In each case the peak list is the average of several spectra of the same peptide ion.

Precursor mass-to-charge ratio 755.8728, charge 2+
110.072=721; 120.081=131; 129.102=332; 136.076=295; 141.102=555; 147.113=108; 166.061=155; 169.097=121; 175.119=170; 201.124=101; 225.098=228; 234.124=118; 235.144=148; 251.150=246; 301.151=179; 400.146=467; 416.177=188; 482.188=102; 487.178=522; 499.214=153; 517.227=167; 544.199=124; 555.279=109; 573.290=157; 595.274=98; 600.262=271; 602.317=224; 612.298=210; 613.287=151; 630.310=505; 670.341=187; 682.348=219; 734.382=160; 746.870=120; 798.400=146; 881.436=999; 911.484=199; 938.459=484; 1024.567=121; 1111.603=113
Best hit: (cam)-KDDTIPAIISHDE (possible, 40%); else KD(cam)DTIPAIISHDE (possible, 40%); else K(cam)DDTIPAIISHDE (unlikely, 10%); else KDD(cam)TIPAIISHDE (unlikely, 10%)
Source protein: Methionine aminopeptidase (map, P0AE18)
Protein positions: 252-264
Organism: Escherichia coli
Assignments for the leading candidate:
- 400.146: y3+
- 487.178: y4+
- 600.262: y5+
- 881.436: y8+
- 301.151: b2+
- 416.177: b3+
- 517.227: b4+
- 630.310: b5+
- 798.400: b7+
- 911.484: b8+
- 1024.567: b9+
- 1111.603: b10+
- 682.348: b12++
- 499.214: b4-H2O+
- 612.298: b5-H2O+
- 613.287: b5-NH3+
- 602.317: a5+
- 746.870: prec-H2O++
- 141.102: internal PA-CO
- 169.097: internal PA
- 201.124: internal IS
- 225.098: internal SH
- 110.072: imm(H)

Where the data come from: Sample origin: Escherichia coli. The method of fragmentation was HCD.